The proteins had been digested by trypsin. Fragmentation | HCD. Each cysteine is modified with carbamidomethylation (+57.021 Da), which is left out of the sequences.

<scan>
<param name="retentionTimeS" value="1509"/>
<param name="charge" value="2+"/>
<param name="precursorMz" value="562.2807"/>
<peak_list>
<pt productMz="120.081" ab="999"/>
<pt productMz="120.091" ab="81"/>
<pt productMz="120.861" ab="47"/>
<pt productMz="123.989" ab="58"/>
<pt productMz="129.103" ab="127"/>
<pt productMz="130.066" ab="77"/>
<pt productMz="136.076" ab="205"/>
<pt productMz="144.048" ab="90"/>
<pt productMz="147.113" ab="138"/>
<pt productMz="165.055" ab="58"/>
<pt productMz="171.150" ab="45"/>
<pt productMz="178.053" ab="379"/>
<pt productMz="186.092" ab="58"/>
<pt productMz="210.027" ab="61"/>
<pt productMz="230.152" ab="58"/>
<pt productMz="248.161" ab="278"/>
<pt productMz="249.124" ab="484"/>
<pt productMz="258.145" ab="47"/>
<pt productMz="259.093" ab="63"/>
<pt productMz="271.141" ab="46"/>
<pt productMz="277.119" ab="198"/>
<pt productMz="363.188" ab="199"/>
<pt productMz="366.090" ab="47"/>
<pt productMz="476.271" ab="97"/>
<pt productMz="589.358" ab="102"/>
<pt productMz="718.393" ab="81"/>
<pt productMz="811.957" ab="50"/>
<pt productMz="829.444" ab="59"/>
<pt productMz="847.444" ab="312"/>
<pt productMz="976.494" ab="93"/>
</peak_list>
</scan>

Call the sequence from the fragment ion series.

For the precursor at m/z 562.2807 in charge state 2+, the neutral mass is 1122.547 Da.

y series, C-terminal end first, starting from the mass of water plus a proton (19.018):
y1 147.113: +128.095 = K
y2 248.161: +101.048 = T
y3 363.188: +115.027 = D
y4 476.271: +113.083 = L/I
y5 589.358: +113.087 = L/I
y7 847.444: +258.086 = maybe E + E
y8 976.494: +129.050 = E
From the last y ion to the whole peptide (MH+): 147.06 = F

Putting the steps together: FE[258.086]LLDTK. This is not a full sequence. Leu and Ile weigh the same, so both are written L.

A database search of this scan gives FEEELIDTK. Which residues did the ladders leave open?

EE accounts for the 258.086 gap (calc. 258.085).
Peptide mass: 1122.544 Da (calculated).

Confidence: almost certain, 99%
Peak labels: 120.081 [imm F], 129.103 [y1-H2O], 147.113 [y1], 230.152 [y2-H2O], 248.161 [y2], 249.124 [a2], 259.093 [internal EE], 277.119 [b2], 363.188 [y3], 476.271 [y4], 589.358 [y5], 847.444 [y7], 976.494 [y8]